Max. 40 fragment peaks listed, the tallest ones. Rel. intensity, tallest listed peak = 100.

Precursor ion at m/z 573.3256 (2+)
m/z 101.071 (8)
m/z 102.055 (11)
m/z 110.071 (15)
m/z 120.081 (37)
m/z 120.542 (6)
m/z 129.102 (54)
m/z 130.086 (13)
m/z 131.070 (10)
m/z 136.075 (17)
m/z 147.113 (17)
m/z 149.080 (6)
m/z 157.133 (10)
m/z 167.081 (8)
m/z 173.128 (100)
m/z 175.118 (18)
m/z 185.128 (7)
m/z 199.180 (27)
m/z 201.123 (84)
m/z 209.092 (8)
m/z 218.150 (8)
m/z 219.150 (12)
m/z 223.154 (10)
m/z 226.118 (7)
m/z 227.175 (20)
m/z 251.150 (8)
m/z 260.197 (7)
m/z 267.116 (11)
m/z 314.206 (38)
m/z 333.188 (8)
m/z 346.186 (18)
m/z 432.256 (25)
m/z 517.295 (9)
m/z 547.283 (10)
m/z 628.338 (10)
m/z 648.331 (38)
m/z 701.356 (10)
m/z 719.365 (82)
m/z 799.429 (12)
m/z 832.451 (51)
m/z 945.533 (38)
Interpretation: SILLATDVASR (prob. 0.99)
Modifications: none | Molecular formula: C49H88N14O17 | Intensity explained: 64% | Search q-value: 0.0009 | Protein's organism: Mus musculus | Measured neutral mass: 1144.637 Da
Marked peaks:
  157.133 internal LA-CO
  173.128 a2
  175.118 y1
  185.128 internal LA
  199.180 internal IL-CO
  201.123 b2
  227.175 internal IL
  314.206 b3
  333.188 y3
  432.256 y4
  547.283 y5
  648.331 y6
  701.356 y7-H2O
  719.365 y7
  832.451 y8
  945.533 y9

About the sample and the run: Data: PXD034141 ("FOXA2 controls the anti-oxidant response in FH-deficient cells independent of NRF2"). The sample analysed here came from Mus musculus. Recorded for this sample: strain: Fh1fl/fl cell line; material: cells; genotype: wild type (Fh1 floxed); time: 48 hours culture; extract: RIME immunoprecipitation, on-bead tryptic digest. Cleaved with trypsin. The measurements used Q Exactive HF as the mass spectrometer and HCD for fragmentation.